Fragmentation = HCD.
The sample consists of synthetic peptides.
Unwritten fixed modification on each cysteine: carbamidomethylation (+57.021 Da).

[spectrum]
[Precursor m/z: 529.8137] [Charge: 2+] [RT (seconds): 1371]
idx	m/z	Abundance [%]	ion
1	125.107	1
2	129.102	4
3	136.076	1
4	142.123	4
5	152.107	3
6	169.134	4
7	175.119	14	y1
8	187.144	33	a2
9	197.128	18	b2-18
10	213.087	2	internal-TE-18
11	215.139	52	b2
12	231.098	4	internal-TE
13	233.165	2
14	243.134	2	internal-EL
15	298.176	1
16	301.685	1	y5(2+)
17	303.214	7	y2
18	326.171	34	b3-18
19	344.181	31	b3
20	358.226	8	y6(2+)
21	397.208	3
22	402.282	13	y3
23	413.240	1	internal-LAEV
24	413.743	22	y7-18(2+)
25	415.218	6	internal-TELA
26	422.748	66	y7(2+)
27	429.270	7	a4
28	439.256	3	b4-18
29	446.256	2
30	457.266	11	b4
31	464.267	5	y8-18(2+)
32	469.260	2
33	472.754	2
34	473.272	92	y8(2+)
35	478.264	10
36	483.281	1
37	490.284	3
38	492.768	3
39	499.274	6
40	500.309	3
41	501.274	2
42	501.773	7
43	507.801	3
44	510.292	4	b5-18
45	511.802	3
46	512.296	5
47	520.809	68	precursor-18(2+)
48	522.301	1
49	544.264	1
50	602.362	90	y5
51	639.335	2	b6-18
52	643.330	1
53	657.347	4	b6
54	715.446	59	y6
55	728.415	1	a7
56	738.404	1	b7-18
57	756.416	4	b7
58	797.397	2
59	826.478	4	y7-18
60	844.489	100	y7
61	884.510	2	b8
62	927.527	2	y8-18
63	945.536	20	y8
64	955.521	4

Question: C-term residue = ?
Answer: R, that is, arginine.

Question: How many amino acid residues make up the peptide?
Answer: Length: 9 residues.

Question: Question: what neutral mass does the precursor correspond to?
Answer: 1057.613 Da, from (m/z − 1.00728) × 2.

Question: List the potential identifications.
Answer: LTELAEVKR
ID confidence: 99%

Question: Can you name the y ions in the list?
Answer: y1, y2, y3, y5, y6, y7 and y8.

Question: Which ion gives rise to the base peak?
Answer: m/z 844.489 corresponds to y7, i.e. the last 7 residues (ELAEVKR), charge 1+.